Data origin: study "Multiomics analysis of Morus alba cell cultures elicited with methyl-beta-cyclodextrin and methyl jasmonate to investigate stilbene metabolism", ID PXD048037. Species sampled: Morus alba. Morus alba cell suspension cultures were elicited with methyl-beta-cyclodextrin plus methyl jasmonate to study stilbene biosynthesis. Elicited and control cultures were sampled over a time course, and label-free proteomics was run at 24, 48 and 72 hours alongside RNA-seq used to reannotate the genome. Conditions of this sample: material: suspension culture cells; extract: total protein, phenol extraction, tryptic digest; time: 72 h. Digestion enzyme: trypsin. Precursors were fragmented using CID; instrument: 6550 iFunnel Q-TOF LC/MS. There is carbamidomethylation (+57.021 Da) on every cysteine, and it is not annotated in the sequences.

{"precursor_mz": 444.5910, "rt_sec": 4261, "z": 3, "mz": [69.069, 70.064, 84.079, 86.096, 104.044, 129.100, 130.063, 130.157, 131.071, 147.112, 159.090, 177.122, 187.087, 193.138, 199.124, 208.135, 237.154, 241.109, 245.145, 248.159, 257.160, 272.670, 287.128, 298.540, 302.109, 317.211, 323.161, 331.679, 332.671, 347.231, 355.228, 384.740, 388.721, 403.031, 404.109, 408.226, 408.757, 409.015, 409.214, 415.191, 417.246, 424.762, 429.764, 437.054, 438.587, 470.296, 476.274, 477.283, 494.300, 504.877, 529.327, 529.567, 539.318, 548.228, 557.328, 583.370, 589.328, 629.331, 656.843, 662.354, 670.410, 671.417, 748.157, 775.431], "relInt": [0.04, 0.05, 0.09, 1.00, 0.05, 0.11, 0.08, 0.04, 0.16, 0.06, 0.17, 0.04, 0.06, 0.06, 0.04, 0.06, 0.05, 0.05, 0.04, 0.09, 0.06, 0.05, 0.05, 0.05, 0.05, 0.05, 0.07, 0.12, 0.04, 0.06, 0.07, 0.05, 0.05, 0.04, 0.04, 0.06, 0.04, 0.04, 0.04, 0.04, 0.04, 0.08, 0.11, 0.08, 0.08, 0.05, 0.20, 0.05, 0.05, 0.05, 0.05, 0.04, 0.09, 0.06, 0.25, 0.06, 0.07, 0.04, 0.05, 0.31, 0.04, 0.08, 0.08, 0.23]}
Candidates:
* DKSIILWDLTK - 0.99
Formula: C62H102N14O18
Monoisotopic mass: 1330.7497 Da
Precursor error: +1.1 ppm
Matched intensity: 51%
Bonds covered: 5 of 10
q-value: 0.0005
Protein match: RACK1-like protein (A0A192GQJ1)
Protein positions: 38-48
Neutral mass: 1330.751 Da
Order not fixed by the main ion series: D1-I5, D8-L9
Marked peaks:
imm(L/I)	86.096
y5	662.354
b5	557.328
y6	775.431
y4	476.274
imm(W)	159.090
y5^2+	331.679
y1-H2O	129.100
imm(K-NH3)	84.079
y2	248.159
b5-H2O	539.318
p-H2O^3+	438.587
y5-NH3^2+	323.161
y1	147.112
b6	670.410